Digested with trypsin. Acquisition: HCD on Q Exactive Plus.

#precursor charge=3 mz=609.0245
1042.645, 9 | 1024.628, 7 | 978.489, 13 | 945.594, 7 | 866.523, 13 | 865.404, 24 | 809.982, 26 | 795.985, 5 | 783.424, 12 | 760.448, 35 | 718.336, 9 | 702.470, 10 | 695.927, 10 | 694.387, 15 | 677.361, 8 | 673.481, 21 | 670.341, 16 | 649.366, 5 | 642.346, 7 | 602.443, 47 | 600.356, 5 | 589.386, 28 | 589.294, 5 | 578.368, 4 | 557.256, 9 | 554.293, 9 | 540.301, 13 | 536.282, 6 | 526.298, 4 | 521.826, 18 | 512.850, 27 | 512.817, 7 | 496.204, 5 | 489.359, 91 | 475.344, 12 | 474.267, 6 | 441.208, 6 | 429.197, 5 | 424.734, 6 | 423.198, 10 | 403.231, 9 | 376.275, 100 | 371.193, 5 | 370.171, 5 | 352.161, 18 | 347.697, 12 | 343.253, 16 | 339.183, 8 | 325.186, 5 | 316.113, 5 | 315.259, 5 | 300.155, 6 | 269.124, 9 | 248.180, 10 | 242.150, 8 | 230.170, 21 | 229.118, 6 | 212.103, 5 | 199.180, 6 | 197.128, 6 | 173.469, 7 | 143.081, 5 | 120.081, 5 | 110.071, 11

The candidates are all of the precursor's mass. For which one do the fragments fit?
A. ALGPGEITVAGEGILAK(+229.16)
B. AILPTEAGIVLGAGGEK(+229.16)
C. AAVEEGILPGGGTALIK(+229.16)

Selected: C, AAVEEGILPGGGTALIK(+229.16). Matched b and y ions: 3 for A, 1 for B and 14 for C.

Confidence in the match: confident
Peak labels:
- b2+, 143.081
- internal PGG, 212.103
- internal VE, 229.118
- intact tag, 230.170
- b3+, 242.150
- internal PGGG, 269.124
- internal AVE, 300.155
- internal EEG, 316.113
- internal LPGG, 325.186
- internal PGGGT, 370.171
- b4+, 371.193
- y1+, 376.275
- internal AVEE, 429.197
- internal PGGGTA, 441.208
- y2+, 489.359
- y9-H2O++, 512.817
- y9++, 521.826
- b6+, 557.256
- y10++, 578.368
- y3+, 602.443
- a7+, 642.346
- b7+, 670.341
- y4+, 673.481
- b8+, 783.424
- y8+, 945.594
- y9-H2O+, 1024.628
- y9+, 1042.645